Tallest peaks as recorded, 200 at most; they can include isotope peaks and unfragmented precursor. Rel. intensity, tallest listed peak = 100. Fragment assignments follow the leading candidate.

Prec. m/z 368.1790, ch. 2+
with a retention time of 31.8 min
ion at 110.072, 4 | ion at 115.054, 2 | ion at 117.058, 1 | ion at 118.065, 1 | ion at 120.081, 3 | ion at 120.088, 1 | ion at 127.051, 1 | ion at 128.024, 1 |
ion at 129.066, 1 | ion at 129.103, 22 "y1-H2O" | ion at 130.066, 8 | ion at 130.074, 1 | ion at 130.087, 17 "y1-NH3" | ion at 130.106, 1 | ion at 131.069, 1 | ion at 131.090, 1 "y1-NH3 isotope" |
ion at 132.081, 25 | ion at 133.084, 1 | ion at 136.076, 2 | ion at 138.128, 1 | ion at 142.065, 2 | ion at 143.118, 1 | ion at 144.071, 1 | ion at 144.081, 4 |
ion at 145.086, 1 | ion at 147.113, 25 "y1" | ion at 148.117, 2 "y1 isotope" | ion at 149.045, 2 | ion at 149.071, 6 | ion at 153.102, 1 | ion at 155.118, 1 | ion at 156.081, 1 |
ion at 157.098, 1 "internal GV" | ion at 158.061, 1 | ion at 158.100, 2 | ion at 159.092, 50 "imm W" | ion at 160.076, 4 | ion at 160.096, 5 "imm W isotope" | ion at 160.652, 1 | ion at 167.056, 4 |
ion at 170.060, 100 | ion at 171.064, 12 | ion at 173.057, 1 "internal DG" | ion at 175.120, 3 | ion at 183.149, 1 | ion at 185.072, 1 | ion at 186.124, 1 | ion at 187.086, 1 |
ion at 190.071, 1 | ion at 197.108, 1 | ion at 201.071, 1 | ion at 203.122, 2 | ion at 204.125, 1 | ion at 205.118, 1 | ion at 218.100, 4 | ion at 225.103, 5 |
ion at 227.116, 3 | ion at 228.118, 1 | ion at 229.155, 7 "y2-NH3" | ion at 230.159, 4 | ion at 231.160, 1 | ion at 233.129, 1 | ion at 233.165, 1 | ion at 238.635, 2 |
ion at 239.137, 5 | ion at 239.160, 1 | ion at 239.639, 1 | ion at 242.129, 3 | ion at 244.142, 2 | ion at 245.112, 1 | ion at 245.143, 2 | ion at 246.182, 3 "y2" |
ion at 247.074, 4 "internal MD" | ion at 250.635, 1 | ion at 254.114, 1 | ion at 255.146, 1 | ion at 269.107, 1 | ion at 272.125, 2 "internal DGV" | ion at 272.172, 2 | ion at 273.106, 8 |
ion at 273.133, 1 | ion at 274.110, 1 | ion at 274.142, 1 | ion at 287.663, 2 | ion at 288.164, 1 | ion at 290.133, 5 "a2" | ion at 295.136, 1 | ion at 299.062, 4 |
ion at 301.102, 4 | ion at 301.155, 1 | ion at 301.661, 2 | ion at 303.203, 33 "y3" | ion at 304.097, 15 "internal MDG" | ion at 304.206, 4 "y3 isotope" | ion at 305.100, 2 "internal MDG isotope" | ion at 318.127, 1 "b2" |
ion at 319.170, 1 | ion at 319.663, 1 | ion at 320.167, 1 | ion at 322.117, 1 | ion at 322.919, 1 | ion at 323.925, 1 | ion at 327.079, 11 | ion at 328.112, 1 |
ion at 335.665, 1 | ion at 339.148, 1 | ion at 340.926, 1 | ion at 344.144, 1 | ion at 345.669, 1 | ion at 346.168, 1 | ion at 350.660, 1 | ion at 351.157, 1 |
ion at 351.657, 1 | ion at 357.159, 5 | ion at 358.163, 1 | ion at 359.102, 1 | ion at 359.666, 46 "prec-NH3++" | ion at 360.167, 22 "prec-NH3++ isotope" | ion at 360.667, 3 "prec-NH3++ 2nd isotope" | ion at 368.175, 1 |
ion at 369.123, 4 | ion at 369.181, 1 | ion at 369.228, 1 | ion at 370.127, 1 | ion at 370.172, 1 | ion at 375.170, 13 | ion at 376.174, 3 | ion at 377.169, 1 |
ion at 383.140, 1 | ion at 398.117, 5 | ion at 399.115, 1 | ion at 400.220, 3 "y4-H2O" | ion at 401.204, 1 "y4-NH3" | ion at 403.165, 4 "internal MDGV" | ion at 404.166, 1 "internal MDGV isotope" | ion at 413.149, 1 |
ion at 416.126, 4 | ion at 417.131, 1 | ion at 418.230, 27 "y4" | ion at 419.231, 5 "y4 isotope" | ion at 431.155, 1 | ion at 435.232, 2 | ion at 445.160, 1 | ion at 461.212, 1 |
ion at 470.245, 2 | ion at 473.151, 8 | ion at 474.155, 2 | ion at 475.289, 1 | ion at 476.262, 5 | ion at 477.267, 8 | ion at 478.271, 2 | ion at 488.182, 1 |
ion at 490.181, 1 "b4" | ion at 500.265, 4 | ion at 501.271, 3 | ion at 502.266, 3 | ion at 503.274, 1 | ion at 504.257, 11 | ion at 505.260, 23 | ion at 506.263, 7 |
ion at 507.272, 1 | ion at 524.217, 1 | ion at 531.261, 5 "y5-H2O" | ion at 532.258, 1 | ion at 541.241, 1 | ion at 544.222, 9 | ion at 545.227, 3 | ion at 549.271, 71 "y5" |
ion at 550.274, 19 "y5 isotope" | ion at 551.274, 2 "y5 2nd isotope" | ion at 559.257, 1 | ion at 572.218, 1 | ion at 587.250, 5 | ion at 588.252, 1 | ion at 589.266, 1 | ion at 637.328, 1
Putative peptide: WMDGVK 0.99
Modifications: none; Elemental formula: C33H50N8O9S; Precursor mass error: +1.8 ppm; Matched intensity: 49%; Bonds covered: 5 of 5; Taxon: Homo sapiens; Residues whose order the peaks leave open: none

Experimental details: Taxon: Homo sapiens. enzyme=trypsin. Frag. method: HCD.